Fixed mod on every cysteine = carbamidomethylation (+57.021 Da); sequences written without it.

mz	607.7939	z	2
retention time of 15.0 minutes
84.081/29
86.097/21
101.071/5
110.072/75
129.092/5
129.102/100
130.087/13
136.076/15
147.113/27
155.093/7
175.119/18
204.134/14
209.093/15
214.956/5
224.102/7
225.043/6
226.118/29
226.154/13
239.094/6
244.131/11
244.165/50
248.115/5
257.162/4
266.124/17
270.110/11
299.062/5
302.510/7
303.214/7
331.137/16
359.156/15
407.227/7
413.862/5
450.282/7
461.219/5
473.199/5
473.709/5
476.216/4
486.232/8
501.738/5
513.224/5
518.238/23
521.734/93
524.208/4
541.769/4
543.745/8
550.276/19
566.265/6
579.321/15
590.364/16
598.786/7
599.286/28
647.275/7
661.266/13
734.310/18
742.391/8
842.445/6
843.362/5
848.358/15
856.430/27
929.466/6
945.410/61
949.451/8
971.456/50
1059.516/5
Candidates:
1. DKDNYEFRK (very strong, 99%)
Formula: C53H79N15O18
Monoisotopic mass: 1213.5728 Da
Protein's organism: Nasonia vitripennis
Assigned peaks:
84.081: imm(K-NH3)
129.102: y1-H2O
130.087: y1-NH3
136.076: imm(Y)
147.113: y1
226.118: b2-H2O
244.131: b2
303.214: y2
359.156: b3
450.282: y3
473.199: b4
486.232: y7^2
541.769: y8-NH3^2
550.276: y8^2
579.321: y4
598.786: precursor-H2O^2
599.286: precursor-NH3^2
742.391: y5
856.430: y6
971.456: y7

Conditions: Sample source (organism): Nasonia vitripennis. The sample was digested using trypsin. What were the spectra measured on? Q Exactive HF.